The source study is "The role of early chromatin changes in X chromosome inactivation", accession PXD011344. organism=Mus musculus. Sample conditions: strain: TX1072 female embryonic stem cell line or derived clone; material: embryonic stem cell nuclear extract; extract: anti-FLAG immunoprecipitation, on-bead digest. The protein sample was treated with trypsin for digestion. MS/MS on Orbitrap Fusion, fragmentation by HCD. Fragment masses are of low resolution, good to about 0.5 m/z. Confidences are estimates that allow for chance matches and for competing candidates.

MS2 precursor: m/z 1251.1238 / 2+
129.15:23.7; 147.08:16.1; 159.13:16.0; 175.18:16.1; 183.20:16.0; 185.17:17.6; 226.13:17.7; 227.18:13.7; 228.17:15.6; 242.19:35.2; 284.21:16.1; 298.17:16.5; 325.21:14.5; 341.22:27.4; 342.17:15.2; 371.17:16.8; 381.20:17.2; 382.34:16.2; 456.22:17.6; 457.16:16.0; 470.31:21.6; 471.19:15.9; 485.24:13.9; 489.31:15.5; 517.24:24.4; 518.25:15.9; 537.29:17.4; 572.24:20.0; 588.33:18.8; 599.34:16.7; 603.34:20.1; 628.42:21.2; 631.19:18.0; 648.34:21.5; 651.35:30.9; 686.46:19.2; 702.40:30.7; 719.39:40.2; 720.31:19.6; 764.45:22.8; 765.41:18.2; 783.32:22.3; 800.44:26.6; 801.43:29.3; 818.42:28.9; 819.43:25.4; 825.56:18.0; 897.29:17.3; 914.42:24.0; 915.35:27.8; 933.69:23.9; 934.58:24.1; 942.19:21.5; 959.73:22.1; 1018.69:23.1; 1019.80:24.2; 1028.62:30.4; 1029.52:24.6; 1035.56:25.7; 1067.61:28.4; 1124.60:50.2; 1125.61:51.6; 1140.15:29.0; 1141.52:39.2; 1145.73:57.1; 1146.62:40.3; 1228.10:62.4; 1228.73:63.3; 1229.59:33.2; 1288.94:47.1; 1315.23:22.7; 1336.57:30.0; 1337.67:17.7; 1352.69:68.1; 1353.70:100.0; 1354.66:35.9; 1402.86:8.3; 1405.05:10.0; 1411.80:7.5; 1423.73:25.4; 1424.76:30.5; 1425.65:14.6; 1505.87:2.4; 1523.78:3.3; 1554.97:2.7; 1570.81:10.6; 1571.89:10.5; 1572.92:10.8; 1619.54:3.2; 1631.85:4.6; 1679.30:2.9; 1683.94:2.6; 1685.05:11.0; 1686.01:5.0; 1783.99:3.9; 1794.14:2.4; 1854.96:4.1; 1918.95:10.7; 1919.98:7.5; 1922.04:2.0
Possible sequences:
1. MDSSNLAVIFAPNLLQTSEGHEK (prob. 99%)
Modified residues: none
Calculated mass: 2500.2268 Da
Mass error: +2.5 ppm
Share of listed intensity explained: 35%
Bonds covered: 14 of 22
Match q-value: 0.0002
Protein match: Rho GTPase-activating protein 11A (Arhgap11a, Q80Y19)
Neutral mass: 2500.233 Da
Peak labels:
| m/z | ion |
|---|---|
| 129.15 | y1-H2O |
| 147.08 | y1 |
| 470.31 | y4 |
| 517.24 | b5-H2O |
| 599.34 | y5 |
| 628.42 | y11^2+ |
| 631.19 | b6-NH3 |
| 648.34 | b6 |
| 686.46 | y6 |
| 702.40 | b7-NH3 |
| 719.39 | b7 |
| 720.31 | b7 iso1 |
| 800.44 | b8-H2O |
| 801.43 | b8-NH3 |
| 818.42 | b8 |
| 914.42 | b9-NH3 |
| 915.35 | y8 |
| 1028.62 | y9 |
| 1029.52 | y9 iso1 |
| 1124.60 | y10-NH3 |
| 1141.52 | y10 |
| 1228.73 | b12-H2O |
| 1229.59 | b12-H2O iso1 |
| 1352.69 | y12 |
| 1423.73 | y13 |
| 1570.81 | y14 |
| 1571.89 | y14 iso1 |
| 1683.94 | y15 |